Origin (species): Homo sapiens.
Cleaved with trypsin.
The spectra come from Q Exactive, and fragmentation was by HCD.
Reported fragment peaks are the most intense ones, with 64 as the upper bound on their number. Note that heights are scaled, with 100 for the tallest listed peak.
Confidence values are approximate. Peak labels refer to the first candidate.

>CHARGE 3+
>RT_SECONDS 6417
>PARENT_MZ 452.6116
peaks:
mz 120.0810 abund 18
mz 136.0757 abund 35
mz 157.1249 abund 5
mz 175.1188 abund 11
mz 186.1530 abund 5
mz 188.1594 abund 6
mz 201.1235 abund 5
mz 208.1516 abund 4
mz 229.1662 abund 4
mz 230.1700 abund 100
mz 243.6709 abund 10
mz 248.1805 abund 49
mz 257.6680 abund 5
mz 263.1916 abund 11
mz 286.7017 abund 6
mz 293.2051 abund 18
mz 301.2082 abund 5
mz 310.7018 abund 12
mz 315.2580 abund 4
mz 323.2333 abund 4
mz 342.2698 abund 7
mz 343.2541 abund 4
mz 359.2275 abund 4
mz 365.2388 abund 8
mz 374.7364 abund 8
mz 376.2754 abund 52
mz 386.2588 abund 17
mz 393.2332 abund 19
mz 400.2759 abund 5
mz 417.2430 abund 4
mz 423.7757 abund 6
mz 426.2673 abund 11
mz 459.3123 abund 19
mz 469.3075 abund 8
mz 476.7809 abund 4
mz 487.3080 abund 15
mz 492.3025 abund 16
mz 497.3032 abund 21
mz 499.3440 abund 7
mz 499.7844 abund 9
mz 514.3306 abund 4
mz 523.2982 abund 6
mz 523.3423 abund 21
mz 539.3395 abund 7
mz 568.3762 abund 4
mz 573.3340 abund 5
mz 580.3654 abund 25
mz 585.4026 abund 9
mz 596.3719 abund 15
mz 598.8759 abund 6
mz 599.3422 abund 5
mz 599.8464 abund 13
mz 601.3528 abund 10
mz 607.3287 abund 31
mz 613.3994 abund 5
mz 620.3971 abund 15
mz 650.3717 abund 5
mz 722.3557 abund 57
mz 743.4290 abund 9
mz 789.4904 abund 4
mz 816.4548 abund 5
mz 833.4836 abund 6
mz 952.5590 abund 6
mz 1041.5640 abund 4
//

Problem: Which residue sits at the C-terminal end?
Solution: The residue is lysine (K).

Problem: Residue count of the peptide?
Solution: Residue count: 8.

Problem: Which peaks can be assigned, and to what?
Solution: y1 +K[TMT6plex] (376.28) | y2 +F (523.34) | y3 +G (580.37) | y4 +Y (743.43) | b3 +[TMT6plex]-RGA (514.33) | b3++ (257.67) | b4 +V (613.40) | b6 +YG (833.48) | b6++ (417.24) | b2-NH3 (426.27) | b3-NH3 (497.30) | b4-NH3 (596.37) | b6-NH3 (816.45) | a4 (585.40) | imm F (120.08) | imm Y (136.08) | intact tag (230.17)

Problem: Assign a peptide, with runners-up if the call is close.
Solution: [TMT6plex]-RGAVYGFK[TMT6plex]
Posterior probability: 99%

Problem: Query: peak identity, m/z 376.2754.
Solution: That's y1 at m/z 376.2754, in other words the last residue (K), charge 1+.

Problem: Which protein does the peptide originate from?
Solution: Formin-like protein 3 (FMNL3, Q8IVF7), residues 782 to 789 (other genes whose proteins hold it: 1).

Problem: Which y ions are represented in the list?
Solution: y1, y2, y3 and y4.

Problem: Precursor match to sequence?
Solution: Expected m/z 452.6115; deviation +0.2 ppm.